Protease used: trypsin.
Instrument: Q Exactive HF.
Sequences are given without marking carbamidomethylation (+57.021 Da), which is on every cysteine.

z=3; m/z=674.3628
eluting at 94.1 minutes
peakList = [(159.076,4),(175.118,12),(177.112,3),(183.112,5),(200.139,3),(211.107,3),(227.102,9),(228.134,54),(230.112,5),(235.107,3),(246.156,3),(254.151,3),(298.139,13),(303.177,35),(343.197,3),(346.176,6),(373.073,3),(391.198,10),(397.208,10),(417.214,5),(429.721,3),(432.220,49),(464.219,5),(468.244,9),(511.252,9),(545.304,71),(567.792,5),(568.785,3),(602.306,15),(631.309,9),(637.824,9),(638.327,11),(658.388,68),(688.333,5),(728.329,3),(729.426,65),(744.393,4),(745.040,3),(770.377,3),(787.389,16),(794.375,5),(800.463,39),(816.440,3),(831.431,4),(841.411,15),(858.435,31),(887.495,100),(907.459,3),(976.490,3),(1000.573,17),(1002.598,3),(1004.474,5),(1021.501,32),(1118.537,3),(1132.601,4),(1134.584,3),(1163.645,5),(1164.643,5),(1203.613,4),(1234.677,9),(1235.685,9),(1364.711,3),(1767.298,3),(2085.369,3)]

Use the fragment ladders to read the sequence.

Precursor m/z = 674.3628, charge = 3+, neutral mass = 2020.067 Da.

Beginning at water plus a proton (19.018), read the y ions from the C-terminus:
y1 175.118: +156.100 = R
y2 246.156: +71.038 = A
y3 303.177: +57.021 = G
y4 432.220: +129.043 = E
y5 545.304: +113.084 = L/I
y6 658.388: +113.084 = L/I
y7 729.426: +71.038 = A
y8 800.463: +71.037 = A
y9 887.495: +87.032 = S
y10 1000.573: +113.078 = L/I
y11 1163.645: +163.072 = Y
y12 1234.677: +71.032 = A
Mass difference, last y ion to MH+: 786.40 = a gap of unknown composition

Beginning at a proton (1.007), read the b ions from the N-terminus:
b2 228.134: +227.127 = perhaps A + R, or L/I + N, or Q + V (order unknown)
b3 391.198: +163.064 = Y
b ion 688.333: +297.135 = a gap of unknown composition
b ion 858.435: +170.102 = perhaps A + V, or G + L/I (order unknown)
b ion 1021.501: +163.066 = Y
b ion 1134.584: +113.083 = L/I

From b 688.333, y 1234.677 and the neutral mass: 99.07 = V

Reading, N- to C-terminus: [227.127 Da]Y[297.135 Da]VAYLSAALLEGAR (unresolved stretches are given as masses). Leu and Ile weigh the same, so both are written L.

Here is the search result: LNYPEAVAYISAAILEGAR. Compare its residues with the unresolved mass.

227.127 = LN (calculated 227.127)
297.135 = PEA (calculated 297.132)
The peptide's calculated mass is 2020.063 Da.

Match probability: 99%
Ions assigned: 159.08 (SA internal), 175.12 (y1), 200.14 (a2), 211.11 (b2-NH3), 227.10 (PE internal), 228.13 (b2), 230.11 (SAA internal), 235.11 (AY internal), 246.16 (y2), 298.14 (PEA internal), 303.18 (y3), 343.20 (ISAA internal), 391.20 (b3), 397.21 (PEAV internal), 432.22 (y4), 468.24 (PEAVA internal), 545.30 (y5), 631.31 (PEAVAY internal), 658.39 (y6), 688.33 (b6), 729.43 (y7), 770.38 (b7-NH3), 800.46 (y8), 841.41 (b8-NH3), 858.44 (b8), 887.50 (y9), 1000.57 (y10), 1004.47 (b9-NH3), 1021.50 (b9), 1134.58 (b10), 1163.65 (y11), 1164.64 (y11 13C), 1203.61 (b11-H2O), 1234.68 (y12), 1235.69 (y12 13C)